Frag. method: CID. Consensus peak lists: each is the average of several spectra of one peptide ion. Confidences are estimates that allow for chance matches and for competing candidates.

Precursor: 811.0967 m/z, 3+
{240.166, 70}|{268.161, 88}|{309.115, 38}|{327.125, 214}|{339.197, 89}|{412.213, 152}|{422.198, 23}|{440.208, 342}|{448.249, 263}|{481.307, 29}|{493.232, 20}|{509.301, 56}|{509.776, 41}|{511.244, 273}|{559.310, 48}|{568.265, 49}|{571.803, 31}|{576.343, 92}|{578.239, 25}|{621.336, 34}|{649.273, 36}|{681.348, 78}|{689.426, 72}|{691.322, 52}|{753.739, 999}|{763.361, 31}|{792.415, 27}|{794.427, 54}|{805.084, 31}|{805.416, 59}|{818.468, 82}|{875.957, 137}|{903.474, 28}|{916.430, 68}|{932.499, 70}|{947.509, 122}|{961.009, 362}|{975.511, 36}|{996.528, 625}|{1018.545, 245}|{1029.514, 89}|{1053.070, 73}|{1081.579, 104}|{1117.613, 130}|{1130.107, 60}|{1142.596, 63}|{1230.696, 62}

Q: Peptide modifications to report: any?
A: No modifications to list.

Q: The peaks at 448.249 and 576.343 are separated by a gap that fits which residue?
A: Gap 128.094: lysine (K), residue mass 128.095.

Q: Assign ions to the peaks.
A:
| m/z | ion |
|---|---|
| 448.249 | y4 |
| 576.343 | y5 +K |
| 689.426 | y6 +L |
| 818.468 | y7 +E |
| 947.509 | y8 +E |
| 1018.545 | y9 +A |
| 509.776 | y9 2+ |
| 1117.613 | y10 +V |
| 559.310 | y10 2+ |
| 1230.696 | y11 +L |
| 794.427 | y14 2+ +DEL |
| 875.957 | y15 2+ +Y |
| 932.499 | y16 2+ +L |
| 961.009 | y17 2+ +G |
| 996.528 | y18 2+ +A |
| 1053.070 | y19 2+ +I |
| 1081.579 | y20 2+ +G |
| 1130.107 | y21 2+ +P |
| 753.739 | y21 3+ |
| 327.125 | b4 |
| 440.208 | b5 +I |
| 511.244 | b6 +A |
| 568.265 | b7 +G |
| 681.348 | b8 +L |
| 309.115 | b4-H2O |
| 422.198 | b5-H2O |
| 493.232 | b6-H2O |
| 412.213 | a5 |
| 805.084 | prec-H2O 3+ |
| 805.416 | prec-NH3 3+ |
| 268.161 | int. PGI |
| 339.197 | int. PGIA |
| 509.301 | int. PGIAGL |

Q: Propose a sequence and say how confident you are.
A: GDPGIAGLYDELLVAEELKPFGK
Est. probability: 99%
Competing matches: none